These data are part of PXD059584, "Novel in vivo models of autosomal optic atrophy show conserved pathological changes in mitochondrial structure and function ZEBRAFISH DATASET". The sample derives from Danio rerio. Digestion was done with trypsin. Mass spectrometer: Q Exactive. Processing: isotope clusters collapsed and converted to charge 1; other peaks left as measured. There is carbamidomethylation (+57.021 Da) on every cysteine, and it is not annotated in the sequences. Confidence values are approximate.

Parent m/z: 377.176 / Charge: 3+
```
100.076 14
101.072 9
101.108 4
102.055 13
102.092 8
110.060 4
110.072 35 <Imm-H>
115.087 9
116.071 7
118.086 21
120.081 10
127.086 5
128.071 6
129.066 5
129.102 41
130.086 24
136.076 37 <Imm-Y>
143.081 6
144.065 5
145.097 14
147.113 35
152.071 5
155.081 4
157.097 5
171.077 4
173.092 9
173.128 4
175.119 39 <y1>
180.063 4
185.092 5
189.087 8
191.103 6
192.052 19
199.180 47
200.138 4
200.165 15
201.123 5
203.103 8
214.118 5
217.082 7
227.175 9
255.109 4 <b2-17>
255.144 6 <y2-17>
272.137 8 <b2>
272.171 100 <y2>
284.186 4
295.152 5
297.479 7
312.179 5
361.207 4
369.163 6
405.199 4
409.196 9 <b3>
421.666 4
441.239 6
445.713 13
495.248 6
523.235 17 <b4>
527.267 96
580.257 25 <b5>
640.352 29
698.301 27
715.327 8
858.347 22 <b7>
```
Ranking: {"DRHNGYDPR": "99%"}
Modified residues: none; Elemental formula: C46H68N18O16; Matched intensity: 32%; Protein: Creatine kinase S-type, mitochondrial (ckmt2a, A0A2R9YJH5); Protein positions: 128-136; Protein's organism: Danio rerio; Order not shown by the fragments: D1-R2, Y6-D7